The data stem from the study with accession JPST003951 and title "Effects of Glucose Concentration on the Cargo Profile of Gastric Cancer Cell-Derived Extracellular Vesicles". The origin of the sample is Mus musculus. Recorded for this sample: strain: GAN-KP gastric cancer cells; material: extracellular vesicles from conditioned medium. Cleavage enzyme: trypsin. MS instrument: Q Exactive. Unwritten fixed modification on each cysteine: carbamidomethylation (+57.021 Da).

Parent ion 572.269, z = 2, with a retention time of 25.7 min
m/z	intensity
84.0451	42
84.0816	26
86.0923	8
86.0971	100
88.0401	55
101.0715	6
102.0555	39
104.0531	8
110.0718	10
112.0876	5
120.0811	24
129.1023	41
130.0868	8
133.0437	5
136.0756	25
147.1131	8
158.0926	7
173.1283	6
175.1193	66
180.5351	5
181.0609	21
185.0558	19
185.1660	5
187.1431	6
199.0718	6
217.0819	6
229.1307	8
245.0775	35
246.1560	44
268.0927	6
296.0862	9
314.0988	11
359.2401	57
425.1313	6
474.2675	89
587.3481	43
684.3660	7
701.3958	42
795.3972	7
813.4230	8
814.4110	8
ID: [Gln->pyro-Glu]-QSDENLDLAR (prob. 99%)
Chemical formula: C46H74N14O20; Monoisotopic mass: 1142.5204 Da; Backbone bonds with an ion: 8 of 9; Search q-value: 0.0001; Stretches of unproven order: Q1-S2
Peaks accounted for: 175.1193 y1 | 246.1560 y2 | 359.2401 y3 | 474.2675 y4 | 587.3481 y5 | 701.3958 y6 | 199.0718 b2 | 314.0988 b3 | 158.0926 y1-NH3 | 229.1307 y2-NH3 | 684.3660 y6-NH3 | 181.0609 b2-H2O | 296.0862 b3-H2O | 425.1313 b4-H2O | 84.0451 a1 | 217.0819 internal DE-CO | 245.0775 internal DE | 86.0971 imm(L/I) | 88.0401 imm(D) | 101.0715 imm(Q) | 102.0555 imm(E) | 112.0876 imm(R-NH3)